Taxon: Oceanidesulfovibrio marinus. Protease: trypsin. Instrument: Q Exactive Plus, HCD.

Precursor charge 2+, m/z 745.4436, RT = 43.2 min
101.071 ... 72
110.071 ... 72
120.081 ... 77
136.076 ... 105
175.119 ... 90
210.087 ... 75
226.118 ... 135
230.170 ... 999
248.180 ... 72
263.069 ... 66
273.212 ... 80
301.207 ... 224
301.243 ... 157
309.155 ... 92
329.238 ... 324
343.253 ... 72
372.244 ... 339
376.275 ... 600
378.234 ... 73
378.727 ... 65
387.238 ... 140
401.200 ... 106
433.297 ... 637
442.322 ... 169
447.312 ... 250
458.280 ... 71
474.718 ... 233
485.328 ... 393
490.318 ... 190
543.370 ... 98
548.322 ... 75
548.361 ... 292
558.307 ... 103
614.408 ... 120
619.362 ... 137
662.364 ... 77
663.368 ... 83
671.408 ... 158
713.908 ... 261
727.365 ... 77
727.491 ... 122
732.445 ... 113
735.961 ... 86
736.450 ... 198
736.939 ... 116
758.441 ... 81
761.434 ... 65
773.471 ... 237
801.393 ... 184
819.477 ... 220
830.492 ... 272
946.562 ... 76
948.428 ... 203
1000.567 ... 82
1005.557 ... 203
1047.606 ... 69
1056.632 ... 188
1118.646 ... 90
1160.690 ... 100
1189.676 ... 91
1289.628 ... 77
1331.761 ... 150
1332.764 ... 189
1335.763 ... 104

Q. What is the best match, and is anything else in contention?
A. (+229.16)-AALWSLENK(+229.16), probability 99%

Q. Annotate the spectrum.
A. tag ion at 230.170 | a1 at 273.212 | b1 at 301.207 | b2 at 372.244 | y1 at 376.275 | b3 at 485.328 | y2 at 490.318 | y3 at 619.362 | b4 at 671.408 | y4 at 732.445 | b5 at 758.441 | y5 at 819.477 | b7 at 1000.567 | y6 at 1005.557 | y7 at 1118.646 | y8 at 1189.676

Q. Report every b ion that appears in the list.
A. b1, b2, b3, b4, b5 and b7.